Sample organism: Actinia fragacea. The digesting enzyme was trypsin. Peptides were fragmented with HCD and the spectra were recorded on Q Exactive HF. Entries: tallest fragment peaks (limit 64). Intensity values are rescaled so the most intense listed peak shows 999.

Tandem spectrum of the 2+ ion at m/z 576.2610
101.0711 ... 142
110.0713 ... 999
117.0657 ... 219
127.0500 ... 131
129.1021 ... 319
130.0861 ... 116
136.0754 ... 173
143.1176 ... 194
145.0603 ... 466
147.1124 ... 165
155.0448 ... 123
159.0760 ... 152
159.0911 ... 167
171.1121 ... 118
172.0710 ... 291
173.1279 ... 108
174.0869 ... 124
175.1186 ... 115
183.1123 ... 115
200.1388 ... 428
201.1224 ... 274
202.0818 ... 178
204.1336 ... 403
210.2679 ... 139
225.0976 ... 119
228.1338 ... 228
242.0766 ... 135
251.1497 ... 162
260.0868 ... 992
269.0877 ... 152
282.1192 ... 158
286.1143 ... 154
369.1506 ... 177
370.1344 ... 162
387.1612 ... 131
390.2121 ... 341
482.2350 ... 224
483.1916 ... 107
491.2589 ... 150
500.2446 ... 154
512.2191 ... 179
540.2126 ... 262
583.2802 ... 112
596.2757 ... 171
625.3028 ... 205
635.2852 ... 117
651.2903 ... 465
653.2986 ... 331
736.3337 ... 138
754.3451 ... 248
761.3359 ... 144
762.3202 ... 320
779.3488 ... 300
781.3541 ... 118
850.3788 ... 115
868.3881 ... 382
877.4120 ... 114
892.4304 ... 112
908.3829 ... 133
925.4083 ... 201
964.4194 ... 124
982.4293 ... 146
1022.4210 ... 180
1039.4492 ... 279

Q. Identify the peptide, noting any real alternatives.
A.
  SGDLQC[+57.0215]TWGK | 0.99

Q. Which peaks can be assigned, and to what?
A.
- b3, 260.09
- b2, 145.06
- y5, 651.29
- y2, 204.13
- y3, 390.21
- y1-H2O, 129.10
- y6, 779.35
- a2, 117.07
- imm(W), 159.09
- y1, 147.11
- y4, 491.26
- y6-H2O, 761.34
- imm(Q), 101.07
- b3-H2O, 242.08
- b2-H2O, 127.05
- y1-NH3, 130.09
- y7, 892.43

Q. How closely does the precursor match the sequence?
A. The error is -0.2 ppm, given a calculated m/z of 576.2611.